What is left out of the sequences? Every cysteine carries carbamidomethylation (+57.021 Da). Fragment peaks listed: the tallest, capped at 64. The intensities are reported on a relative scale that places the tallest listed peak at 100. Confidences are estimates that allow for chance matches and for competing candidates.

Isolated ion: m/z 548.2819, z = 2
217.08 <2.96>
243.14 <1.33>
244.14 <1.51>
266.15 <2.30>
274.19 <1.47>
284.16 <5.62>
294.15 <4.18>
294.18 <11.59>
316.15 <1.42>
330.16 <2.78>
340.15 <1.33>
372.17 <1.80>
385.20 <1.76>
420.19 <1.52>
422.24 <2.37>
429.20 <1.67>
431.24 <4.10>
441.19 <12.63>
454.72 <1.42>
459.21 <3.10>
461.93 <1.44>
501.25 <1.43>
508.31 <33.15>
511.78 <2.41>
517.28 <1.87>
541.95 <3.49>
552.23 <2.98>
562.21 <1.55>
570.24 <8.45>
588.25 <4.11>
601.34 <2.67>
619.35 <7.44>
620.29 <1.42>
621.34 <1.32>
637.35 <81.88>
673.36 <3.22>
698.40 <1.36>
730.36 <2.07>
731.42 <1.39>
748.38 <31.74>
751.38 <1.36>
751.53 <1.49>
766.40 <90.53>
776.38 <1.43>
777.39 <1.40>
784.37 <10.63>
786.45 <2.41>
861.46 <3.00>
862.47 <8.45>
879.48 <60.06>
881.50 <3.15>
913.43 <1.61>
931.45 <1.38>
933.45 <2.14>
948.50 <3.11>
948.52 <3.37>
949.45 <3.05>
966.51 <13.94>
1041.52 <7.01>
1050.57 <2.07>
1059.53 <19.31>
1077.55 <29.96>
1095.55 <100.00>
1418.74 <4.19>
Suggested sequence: ESLEEK[hydroxyisobutyryl]FK 0.90
Mods: hydroxyisobutyrylation on K6
Chemical formula: C49H78N10O18
Precursor error: -0.3 ppm
Intensity explained: 77%
Cleavages seen: 7 of 7
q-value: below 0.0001
Protein's organism: Mus musculus
Peak identities: b2 = 217.08; y2 = 294.18; b3 = 330.16; int(LEE) = 372.17; y6-H2O++ = 431.24; b4-H2O = 441.19; b4 = 459.21; y3 = 508.31; b5-H2O = 570.24; b5 = 588.25; y4-H2O = 619.35; int(EEK[hydroxyisobutyryl]F) = 620.29; y4 = 637.35; y5-H2O = 748.38; y5 = 766.40; b6-H2O = 784.37; y6-H2O = 861.46; y6 = 879.48; b7-H2O = 931.45; y7-H2O = 948.50; b7 = 949.45; y7 = 966.51; p = 1095.55

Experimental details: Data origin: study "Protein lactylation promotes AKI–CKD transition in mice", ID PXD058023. The sample was obtained from Mus musculus. Experimental condition: material: kidney. Cleaved with trypsin. Mass spectrometer: timsTOF Pro. Fragments with a clear isotope pattern were recalculated as singly charged ions.